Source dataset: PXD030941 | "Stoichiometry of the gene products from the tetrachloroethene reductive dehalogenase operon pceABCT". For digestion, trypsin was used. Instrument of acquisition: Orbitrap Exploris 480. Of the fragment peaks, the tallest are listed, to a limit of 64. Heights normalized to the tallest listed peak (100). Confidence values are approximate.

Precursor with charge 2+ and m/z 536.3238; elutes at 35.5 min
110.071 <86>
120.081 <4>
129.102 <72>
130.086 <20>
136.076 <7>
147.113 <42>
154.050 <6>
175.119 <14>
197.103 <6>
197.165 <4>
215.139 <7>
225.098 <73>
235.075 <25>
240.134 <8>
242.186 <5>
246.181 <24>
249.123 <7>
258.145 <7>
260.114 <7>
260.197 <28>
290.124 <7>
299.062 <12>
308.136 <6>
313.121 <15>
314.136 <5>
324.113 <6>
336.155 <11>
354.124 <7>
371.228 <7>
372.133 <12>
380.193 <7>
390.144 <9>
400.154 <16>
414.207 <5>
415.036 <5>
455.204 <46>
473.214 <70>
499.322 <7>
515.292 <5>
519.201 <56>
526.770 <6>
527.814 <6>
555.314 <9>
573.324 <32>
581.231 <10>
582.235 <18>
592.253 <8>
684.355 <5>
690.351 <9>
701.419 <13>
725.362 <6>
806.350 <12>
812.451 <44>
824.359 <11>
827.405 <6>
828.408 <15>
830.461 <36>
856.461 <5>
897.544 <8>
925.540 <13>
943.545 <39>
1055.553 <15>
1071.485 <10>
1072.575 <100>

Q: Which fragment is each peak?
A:
147.113	y1
260.197	y2
573.324	y5
701.419	y6
830.461	y7
943.545	y8
242.186	b2
371.228	b3
499.322	b4
812.451	b7
925.540	b8
129.102	y1-H2O
130.086	y1-NH3
555.314	y5-H2O
897.544	a8
527.814	precursor-NH3²⁺
314.136	PTD internal

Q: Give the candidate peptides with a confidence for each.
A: KLEKPTDLK
Estimated probability: 99%